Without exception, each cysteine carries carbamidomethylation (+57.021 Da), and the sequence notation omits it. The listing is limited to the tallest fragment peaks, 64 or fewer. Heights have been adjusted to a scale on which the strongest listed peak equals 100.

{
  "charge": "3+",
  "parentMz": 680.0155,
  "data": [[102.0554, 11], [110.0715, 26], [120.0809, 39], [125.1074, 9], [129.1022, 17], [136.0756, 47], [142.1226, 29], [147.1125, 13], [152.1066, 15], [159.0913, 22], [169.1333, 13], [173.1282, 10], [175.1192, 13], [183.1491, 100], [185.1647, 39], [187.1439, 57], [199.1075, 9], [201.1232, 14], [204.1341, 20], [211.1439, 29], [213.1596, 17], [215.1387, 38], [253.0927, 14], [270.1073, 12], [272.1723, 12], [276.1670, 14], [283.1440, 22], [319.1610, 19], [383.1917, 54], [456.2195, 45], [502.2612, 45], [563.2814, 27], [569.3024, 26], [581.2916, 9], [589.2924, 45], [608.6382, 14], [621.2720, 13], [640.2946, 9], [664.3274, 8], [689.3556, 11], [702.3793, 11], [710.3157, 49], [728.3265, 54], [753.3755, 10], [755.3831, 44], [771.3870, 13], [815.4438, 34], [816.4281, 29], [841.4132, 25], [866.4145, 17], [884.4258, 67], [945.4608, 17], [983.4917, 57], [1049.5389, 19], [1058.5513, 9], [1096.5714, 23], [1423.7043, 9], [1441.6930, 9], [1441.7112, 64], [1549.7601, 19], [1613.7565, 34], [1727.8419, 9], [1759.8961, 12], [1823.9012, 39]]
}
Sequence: LTPIGDPTM[+15.9949]IVEWLHDGK, 75%; else LTPIGDP[+15.9949]TMIVEWLHDGK, 20%
Protein: Titin isoform X1 (ttn.1, A0AC58GHJ4) | Protein's organism: Danio rerio | Observed mass: 2037.025 Da
Labelled peaks (first sequence):
y1+: 147.1125
y2+: 204.1341
y3+: 319.1610
y4+: 456.2195
y5+: 569.3024
y6+: 755.3831
y7+: 884.4258
y8+: 983.4917
y9+: 1096.5714
y12+: 1441.7112
y14+: 1613.7565
y16+: 1823.9012
y16+++: 608.6382
b2+: 215.1387
y1-H2O+: 129.1022
y7-H2O+: 866.4145
y12-H2O+: 1423.7043
y14-CH4SO+: 1549.7601
y16-CH4SO+: 1759.8961
a2+: 187.1439
internal-GDP: 270.1073
internal-PIGD: 383.1917
internal-PIGDPT: 581.2916
imm E: 102.0554
imm H: 110.0715
imm W: 159.0913

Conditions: Taxonomy: Danio rerio. Experimental condition: material: larval heads. The protease used was trypsin. The mass spectrometer was Q Exactive. Fragment peaks have been charge-reduced to 1+ wherever their charge could be determined.